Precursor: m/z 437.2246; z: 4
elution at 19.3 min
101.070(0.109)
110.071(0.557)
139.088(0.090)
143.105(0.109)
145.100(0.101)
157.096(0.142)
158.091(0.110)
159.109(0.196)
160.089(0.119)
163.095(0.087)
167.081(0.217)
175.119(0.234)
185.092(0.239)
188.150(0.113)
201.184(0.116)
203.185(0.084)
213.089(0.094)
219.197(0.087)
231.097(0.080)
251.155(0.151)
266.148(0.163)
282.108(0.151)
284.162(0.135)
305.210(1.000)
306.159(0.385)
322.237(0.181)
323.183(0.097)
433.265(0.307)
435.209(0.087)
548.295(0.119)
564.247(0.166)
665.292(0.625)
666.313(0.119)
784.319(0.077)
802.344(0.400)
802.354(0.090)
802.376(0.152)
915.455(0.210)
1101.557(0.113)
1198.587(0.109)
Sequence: [iTRAQ8plex]-QDPSVLHTEEMR - very high
Chemical formula: C66[13C]7H120N21[15N]O25S; Cleavages seen: 9 of 11; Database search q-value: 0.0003; Observed mass: 1744.869 Da; Stretches of unproven order: S4-L6
Peak identities: 101.07 imm Q; 110.07 imm H; 158.09 y1-NH3; 175.12 y1; 266.15 internal PSV-H2O; 284.16 internal PSV; 305.21 intact tag; 306.16 y2; 433.27 b1; 435.21 y3; 548.30 b2; 564.25 y4; 665.29 y5; 802.35 y6; 1101.56 y9; 1198.59 y10

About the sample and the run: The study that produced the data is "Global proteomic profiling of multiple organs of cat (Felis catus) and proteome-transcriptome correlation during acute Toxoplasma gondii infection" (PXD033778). Species of origin: Felis catus. Cats were orally infected with Toxoplasma gondii PRU cysts or given PBS, and six organs were harvested on day 7 post-infection. iTRAQ 8-plex proteomics compared infected and control cats in each organ. Conditions of this sample: time: 7 days post-infection. The proteins had been digested by trypsin. Measurements were performed with TripleTOF 5600 as the instrument.